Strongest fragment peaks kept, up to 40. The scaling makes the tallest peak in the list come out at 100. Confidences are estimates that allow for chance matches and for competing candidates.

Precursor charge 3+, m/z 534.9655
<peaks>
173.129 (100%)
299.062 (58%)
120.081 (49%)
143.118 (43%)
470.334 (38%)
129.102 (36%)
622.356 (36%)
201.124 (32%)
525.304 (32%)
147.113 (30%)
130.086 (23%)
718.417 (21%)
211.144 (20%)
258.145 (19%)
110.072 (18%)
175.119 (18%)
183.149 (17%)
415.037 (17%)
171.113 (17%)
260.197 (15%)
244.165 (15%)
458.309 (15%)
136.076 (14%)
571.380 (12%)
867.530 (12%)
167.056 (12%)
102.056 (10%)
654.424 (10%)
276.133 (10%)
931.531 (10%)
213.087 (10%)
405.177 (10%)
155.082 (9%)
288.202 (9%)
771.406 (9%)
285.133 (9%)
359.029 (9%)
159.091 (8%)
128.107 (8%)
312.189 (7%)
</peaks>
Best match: SLGIETAGGVM(ox)TPLIK (confidence 99%)
Mods: oxidation on M11; Elemental formula: C70H123N17O23S; Bond coverage: 8 of 15; Protein's organism: Homo sapiens; Precursor neutral mass: 1601.875 Da; Order not shown by the fragments: S1-L2, I4-A7, G8-V10, P13-L14
Ion assignments:
| m/z | ion |
|---|---|
| 173.129 | a2 |
| 470.334 | y4 |
| 129.102 | y1-H2O |
| 201.124 | b2 |
| 147.113 | y1 |
| 130.086 | y1-NH3 |
| 718.417 | y6 |
| 258.145 | b3 |
| 260.197 | y2 |
| 571.380 | y5 |
| 867.530 | y9-CH4SO |
| 102.056 | E immonium |
| 654.424 | y6-CH4SO |
| 931.531 | y9 |
| 405.177 | internal GVM(ox)T |

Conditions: The specimen is from Homo sapiens. Experimental condition: material: ejaculated spermatozoa. The fragments were produced by HCD.